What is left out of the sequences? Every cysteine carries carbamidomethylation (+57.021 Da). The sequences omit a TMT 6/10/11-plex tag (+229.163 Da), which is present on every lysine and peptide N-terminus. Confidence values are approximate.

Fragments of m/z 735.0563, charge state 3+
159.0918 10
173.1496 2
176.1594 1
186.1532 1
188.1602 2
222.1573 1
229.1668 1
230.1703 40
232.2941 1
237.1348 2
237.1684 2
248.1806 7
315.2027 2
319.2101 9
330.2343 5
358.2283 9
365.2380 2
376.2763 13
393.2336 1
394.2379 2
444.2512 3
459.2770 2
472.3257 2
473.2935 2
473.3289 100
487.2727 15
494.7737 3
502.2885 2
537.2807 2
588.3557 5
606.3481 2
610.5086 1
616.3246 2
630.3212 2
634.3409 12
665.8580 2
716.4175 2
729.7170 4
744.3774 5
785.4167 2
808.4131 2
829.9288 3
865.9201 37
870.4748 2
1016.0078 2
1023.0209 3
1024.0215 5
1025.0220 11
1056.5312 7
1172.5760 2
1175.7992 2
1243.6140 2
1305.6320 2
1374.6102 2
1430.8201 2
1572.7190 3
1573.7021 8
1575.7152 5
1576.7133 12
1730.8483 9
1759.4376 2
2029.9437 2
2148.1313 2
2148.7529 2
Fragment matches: 159.0918 is imm. W | 230.1703 is whole tag | 237.1684 is y2++ | 330.2343 is a1 | 358.2283 is b1 | 376.2763 is y1 | 444.2512 is b5++ | 459.2770 is a2 | 473.3289 is y2 | 487.2727 is b2 | 537.2807 is b7++ | 588.3557 is y3 | 606.3481 is a3 | 616.3246 is b3-H2O | 630.3212 is b8++ | 634.3409 is b3 | 716.4175 is y4 | 744.3774 is b10++ | 785.4167 is y11++ | 808.4131 is b11++ | 865.9201 is b12++ | 870.4748 is b5-NH3 | 1056.5312 is b7-NH3 | 1730.8483 is b12
Call: QEFPREGWVEQDPK - confident, 99%
Modifications: only the fixed ones
Molecular formula: C94[13C]8H153N23[15N]2O29
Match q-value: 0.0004

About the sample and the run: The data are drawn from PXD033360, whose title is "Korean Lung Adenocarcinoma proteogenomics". The material is from Homo sapiens. Conditions of this sample: material: lung tissue; clinical group: never-smoker lung adenocarcinoma without EGFR or ALK alteration; extract: tryptic peptides, high-pH reversed-phase fraction, global proteome; fraction: 24. The proteins underwent trypsin digestion. The peptide ions were fragmented by HCD; the mass spectrometer was Q Exactive.